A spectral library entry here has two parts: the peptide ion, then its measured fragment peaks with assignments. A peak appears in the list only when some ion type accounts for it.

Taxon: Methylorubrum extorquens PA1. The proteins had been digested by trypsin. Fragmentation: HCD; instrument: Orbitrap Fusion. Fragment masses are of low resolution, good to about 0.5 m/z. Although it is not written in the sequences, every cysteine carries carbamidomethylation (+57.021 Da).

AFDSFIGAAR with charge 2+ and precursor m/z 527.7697
> (120.17, 71) (imm. F)
> (175.16, 10) (y1)
> (191.05, 100) (a2)
> (219.08, 35) (b2)
> (246.17, 4) (y2)
> (306.22, 2) (a3)
> (317.19, 9) (y3)
> (334.10, 14) (b3)
> (357.21, 7) (y4-NH3)
> (374.17, 64) (y4)
> (375.19, 8) (y4 isotope)
> (403.15, 6) (b4-H2O)
> (487.26, 49) (y5)
> (488.34, 13) (y5 isotope)
> (568.30, 6) (b5)
> (634.39, 28) (y6)
> (635.42, 13) (y6 isotope)
> (721.40, 37) (y7)
> (722.39, 10) (y7 isotope)
> (836.48, 69) (y8)
> (837.52, 18) (y8 isotope)
Probability correct: 99%

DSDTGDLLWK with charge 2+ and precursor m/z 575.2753
> (129.14, 12) (y1-H2O)
> (147.25, 20) (y1)
> (159.22, 12) (imm. W)
> (175.06, 100) (a2)
> (184.98, 35) (b2-H2O)
> (203.16, 35) (b2)
> (300.12, 39) (b3-H2O)
> (316.15, 7) (y2-NH3)
> (318.03, 21) (b3)
> (333.11, 80) (y2)
> (401.09, 9) (b4-H2O)
> (407.87, 9) (y7-H2O^2)
> (416.75, 6) (y7^2)
> (419.16, 11) (b4)
> (446.30, 18) (y3)
> (458.10, 7) (b5-H2O)
> (465.26, 20) (y8-H2O^2)
> (542.36, 5) (y4-NH3)
> (559.38, 28) (y4)
> (674.38, 13) (y5)
> (731.48, 68) (y6)
> (732.49, 23) (y6 isotope)
> (817.42, 5) (b8)
> (832.50, 47) (y7)
> (833.51, 18) (y7 isotope)
> (929.51, 9) (y8-H2O)
> (947.49, 46) (y8)
> (948.47, 18) (y8 isotope)
Probability correct: 99%

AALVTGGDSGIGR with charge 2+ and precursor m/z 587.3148
> (115.15, 6) (a2)
> (143.17, 12) (b2)
> (232.23, 6) (y2)
> (256.03, 85) (b3)
> (327.18, 16) (y3-H2O or a4)
> (355.20, 13) (b4)
> (402.26, 4) (y4)
> (410.21, 5) (y9^2)
> (428.38, 5) (a5)
> (438.27, 3) (b5-H2O)
> (456.39, 7) (b5)
> (489.25, 17) (y5)
> (507.51, 15) (y11-H2O^2)
> (542.41, 3) (a7)
> (578.36, 12) (precursor-H2O^2)
> (604.32, 5) (y6)
> (661.50, 17) (y7)
> (662.43, 5) (y7 isotope)
> (718.43, 62) (y8)
> (719.49, 14) (y8 isotope)
> (819.44, 100) (y9)
> (820.41, 31) (y9 isotope)
> (918.49, 35) (y10)
> (1031.60, 3) (y11)
Probability correct: 99%

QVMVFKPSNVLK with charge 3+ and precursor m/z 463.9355
> (120.15, 16) (imm. F)
> (129.10, 97) (y1-H2O)
> (147.23, 24) (y1)
> (228.20, 6) (b2)
> (329.24, 28) (y6^2)
> (359.17, 5) (b3)
> (393.28, 14) (y7^2)
> (440.22, 24) (b4-H2O)
> (466.87, 5) (y8^2)
> (473.34, 6) (y4)
> (582.14, 7) (y10^2)
> (587.36, 11) (b5-H2O)
> (657.50, 100) (y6)
> (658.59, 28) (y6 isotope)
> (785.70, 11) (y7)
> (932.68, 12) (y8)
Probability correct: 99%

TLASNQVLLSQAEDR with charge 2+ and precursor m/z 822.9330
> (187.23, 42) (a2)
> (215.09, 30) (b2)
> (286.20, 25) (b3)
> (290.15, 10) (y2)
> (419.21, 13) (y3)
> (487.34, 11) (b5)
> (598.39, 20) (b6-NH3)
> (615.40, 19) (b6)
> (696.51, 17) (b7-H2O)
> (697.38, 33) (b7-NH3)
> (705.47, 81) (y6)
> (714.47, 10) (b7)
> (814.18, 13) (precursor-H2O^2)
> (818.47, 61) (y7)
> (819.39, 12) (y7 isotope)
> (931.55, 100) (y8)
> (932.58, 35) (y8 isotope)
> (1030.62, 35) (y9)
> (1158.75, 15) (y10)
> (1359.72, 21) (y12)
Probability correct: 99%

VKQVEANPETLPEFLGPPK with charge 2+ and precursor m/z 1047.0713
> (129.12, 88) (y1-H2O)
> (147.13, 74) (y1)
> (200.18, 69) (a2)
> (228.11, 79) (b2)
> (244.37, 91) (y2)
> (341.19, 61) (y3)
> (356.26, 80) (b3)
> (398.26, 70) (y4)
> (455.24, 98) (b4)
> (655.34, 67) (b6)
> (752.62, 59) (b7-NH3)
> (769.52, 100) (b7)
> (884.60, 98) (y8)
> (1324.97, 74) (y12)
Probability correct: 99%